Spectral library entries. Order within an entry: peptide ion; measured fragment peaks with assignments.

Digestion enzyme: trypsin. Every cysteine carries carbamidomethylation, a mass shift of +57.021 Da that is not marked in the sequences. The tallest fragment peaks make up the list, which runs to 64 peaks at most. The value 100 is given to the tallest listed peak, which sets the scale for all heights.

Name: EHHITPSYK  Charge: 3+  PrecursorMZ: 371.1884
mz 84.082 | intensity 2 | ion K-NH3 immonium
mz 86.099 | intensity 6 | ion L/I immonium
mz 110.073 | intensity 4 | ion H immonium
mz 129.102 | intensity 4 | ion y1-H2O
mz 130.087 | intensity 3 | ion y1-NH3
mz 136.076 | intensity 7 | ion Y immonium
mz 147.115 | intensity 3 | ion y1
mz 185.090 | intensity 3
mz 215.138 | intensity 2
mz 221.104 | intensity 3
mz 223.107 | intensity 3
mz 249.098 | intensity 4 | ion b2-H2O
mz 251.148 | intensity 3
mz 266.998 | intensity 11
mz 267.109 | intensity 7 | ion b2
mz 275.126 | intensity 1
mz 292.164 | intensity 2 | ion y2-H2O
mz 303.121 | intensity 2
mz 310.176 | intensity 12 | ion y2
mz 330.146 | intensity 6 | ion internal PSY-H2O
mz 348.153 | intensity 3 | ion internal PSY
mz 352.194 | intensity 3
mz 355.070 | intensity 36
mz 358.160 | intensity 5
mz 366.162 | intensity 2
mz 366.179 | intensity 2
mz 379.197 | intensity 2 | ion y3-H2O
mz 386.157 | intensity 44 | ion b3-H2O
mz 389.181 | intensity 2
mz 397.209 | intensity 17 | ion y3
mz 404.169 | intensity 26 | ion b3
mz 407.182 | intensity 2
mz 407.199 | intensity 3
mz 471.243 | intensity 7
mz 476.246 | intensity 7 | ion y4-H2O
mz 489.261 | intensity 2 | ion a4
mz 494.260 | intensity 16 | ion y4
mz 494.262 | intensity 100
mz 495.243 | intensity 4
mz 499.236 | intensity 2
mz 499.245 | intensity 12 | ion b4-H2O
mz 517.254 | intensity 9 | ion b4
mz 517.260 | intensity 2
mz 554.283 | intensity 3
mz 556.262 | intensity 2
mz 572.294 | intensity 13
mz 582.281 | intensity 15
mz 583.268 | intensity 2
mz 595.304 | intensity 8
mz 595.312 | intensity 3 | ion y5
mz 595.325 | intensity 2
mz 600.287 | intensity 30 | ion b5-H2O
mz 600.291 | intensity 10
mz 618.300 | intensity 11 | ion b5
mz 618.304 | intensity 4
mz 766.362 | intensity 3
mz 766.394 | intensity 2
mz 784.375 | intensity 3 | ion b7-H2O
mz 982.509 | intensity 2 | ion y8
mz 1049.517 | intensity 4
mz 1075.534 | intensity 13
mz 1093.547 | intensity 86
mz 1111.552 | intensity 94 | ion precursor
mz 1482.646 | intensity 2
Estimated probability: 99%

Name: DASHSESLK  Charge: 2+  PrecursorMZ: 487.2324
mz 84.082 | intensity 2 | ion K-NH3 immonium
mz 89.059 | intensity 3
mz 89.069 | intensity 1
mz 110.072 | intensity 3 | ion H immonium
mz 117.091 | intensity 3
mz 129.102 | intensity 3 | ion y1-H2O
mz 130.087 | intensity 4 | ion y1-NH3
mz 133.085 | intensity 4
mz 147.116 | intensity 5 | ion y1
mz 159.073 | intensity 3
mz 159.088 | intensity 2
mz 161.118 | intensity 2
mz 177.111 | intensity 2
mz 187.067 | intensity 5
mz 197.105 | intensity 2
mz 225.097 | intensity 4
mz 244.164 | intensity 2
mz 245.171 | intensity 1
mz 286.119 | intensity 2
mz 304.115 | intensity 2 | ion internal SES
mz 336.118 | intensity 1
mz 347.232 | intensity 3 | ion y3
mz 350.674 | intensity 1
mz 383.169 | intensity 3 | ion a4
mz 393.141 | intensity 2
mz 399.192 | intensity 2
mz 411.155 | intensity 2 | ion b4
mz 423.154 | intensity 2
mz 427.190 | intensity 1
mz 441.179 | intensity 1
mz 470.203 | intensity 2 | ion a5
mz 476.272 | intensity 4 | ion y4
mz 480.192 | intensity 2 | ion b5-H2O
mz 498.193 | intensity 4 | ion b5
mz 510.197 | intensity 2
mz 536.253 | intensity 2
mz 545.297 | intensity 2 | ion y5-H2O
mz 554.245 | intensity 2
mz 563.301 | intensity 15 | ion y5
mz 609.231 | intensity 3 | ion b6-H2O
mz 627.241 | intensity 4 | ion b6
mz 641.283 | intensity 2
mz 682.364 | intensity 2 | ion y6-H2O
mz 696.233 | intensity 3
mz 696.263 | intensity 5 | ion b7-H2O
mz 700.357 | intensity 9
mz 700.368 | intensity 5 | ion y6
mz 714.264 | intensity 5 | ion b7
mz 714.294 | intensity 6
mz 769.370 | intensity 2
mz 769.385 | intensity 2 | ion y7-H2O
mz 787.373 | intensity 2
mz 787.394 | intensity 17 | ion y7
mz 787.433 | intensity 2
mz 788.418 | intensity 2
mz 791.331 | intensity 2
mz 799.370 | intensity 2
mz 809.346 | intensity 2 | ion b8-H2O
mz 827.370 | intensity 2
mz 858.426 | intensity 3 | ion y8
mz 938.432 | intensity 2
mz 955.459 | intensity 9
mz 973.338 | intensity 2
mz 973.463 | intensity 100 | ion precursor
Estimated probability: 99%